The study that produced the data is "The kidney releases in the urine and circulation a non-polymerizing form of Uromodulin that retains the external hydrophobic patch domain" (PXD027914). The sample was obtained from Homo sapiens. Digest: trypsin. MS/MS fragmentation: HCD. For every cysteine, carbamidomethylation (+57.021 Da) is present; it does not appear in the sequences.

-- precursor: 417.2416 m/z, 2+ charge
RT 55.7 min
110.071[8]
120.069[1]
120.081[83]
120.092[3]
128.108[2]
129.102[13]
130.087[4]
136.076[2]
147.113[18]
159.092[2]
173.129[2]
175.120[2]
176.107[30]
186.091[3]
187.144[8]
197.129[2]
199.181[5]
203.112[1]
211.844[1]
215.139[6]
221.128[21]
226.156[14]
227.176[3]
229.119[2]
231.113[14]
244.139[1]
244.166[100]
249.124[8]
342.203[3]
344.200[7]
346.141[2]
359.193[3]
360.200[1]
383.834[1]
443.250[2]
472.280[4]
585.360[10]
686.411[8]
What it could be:
1) FTLLDPK: firm
Formula: C40H64N8O11
Theoretical neutral mass: 832.4695 Da
Explained intensity: 85%
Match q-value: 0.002
Species: Homo sapiens
Precursor neutral mass: 832.469 Da
Order taken from the database: none
Assigned peaks: y2+ 244.17 | Imm-F 120.08 | a2+ 221.13 | y1+ 147.11 | b2-H2O+ 231.11 | y2-H2O+ 226.16 | y1-H2O+ 129.10 | y5+ 585.36 | int TL-CO 187.14 | b2+ 249.12 | y6+ 686.41 | b3-H2O+ 344.20 | int TL 215.14 | int LL-CO 199.18 | y1-NH3+ 130.09 | y4+ 472.28 | y3+ 359.19 | int LL 227.18 | int LLD 342.20 | int TL-H2O 197.13 | int LD 229.12 | int TLLD 443.25